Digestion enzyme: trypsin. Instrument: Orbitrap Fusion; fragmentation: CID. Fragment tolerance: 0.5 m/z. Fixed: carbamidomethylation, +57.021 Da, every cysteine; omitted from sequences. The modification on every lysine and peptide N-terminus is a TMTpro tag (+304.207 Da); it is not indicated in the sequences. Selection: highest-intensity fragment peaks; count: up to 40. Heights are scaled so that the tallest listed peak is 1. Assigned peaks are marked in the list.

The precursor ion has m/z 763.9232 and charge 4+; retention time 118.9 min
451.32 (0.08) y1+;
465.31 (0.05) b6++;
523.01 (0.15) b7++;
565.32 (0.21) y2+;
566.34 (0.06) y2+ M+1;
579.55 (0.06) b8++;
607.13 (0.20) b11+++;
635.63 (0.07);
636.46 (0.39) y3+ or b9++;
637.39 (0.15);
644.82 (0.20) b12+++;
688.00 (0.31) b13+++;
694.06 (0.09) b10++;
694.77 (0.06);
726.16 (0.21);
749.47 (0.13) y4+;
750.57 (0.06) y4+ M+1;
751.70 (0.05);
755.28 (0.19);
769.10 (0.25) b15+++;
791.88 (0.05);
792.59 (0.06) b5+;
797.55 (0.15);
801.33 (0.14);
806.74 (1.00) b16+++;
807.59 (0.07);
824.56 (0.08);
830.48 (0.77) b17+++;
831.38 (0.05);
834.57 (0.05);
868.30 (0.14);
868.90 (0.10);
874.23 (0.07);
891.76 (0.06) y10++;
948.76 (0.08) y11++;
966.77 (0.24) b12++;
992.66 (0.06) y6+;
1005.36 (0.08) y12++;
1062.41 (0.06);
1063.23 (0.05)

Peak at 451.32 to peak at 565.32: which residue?
For a gap of 114.00, the match is asparagine (N), with residue mass 114.04.

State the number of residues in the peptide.
Length: 19 residues.

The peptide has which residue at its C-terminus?
Lysine, i.e. K.

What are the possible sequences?
EATSVHDLNDKLENEIANK (0.99)

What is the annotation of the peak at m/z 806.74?
Ion: b16+++. m/z: 806.74. Corresponds to the first 16 residues (EATSVHDLNDKLENEI), charge 3+.

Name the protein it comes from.
Liprin-alpha-1 (PPFIA1, Q13136), residues 335 to 353.

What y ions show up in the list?
y1, y2, y4, y6, y10, y11 and y12.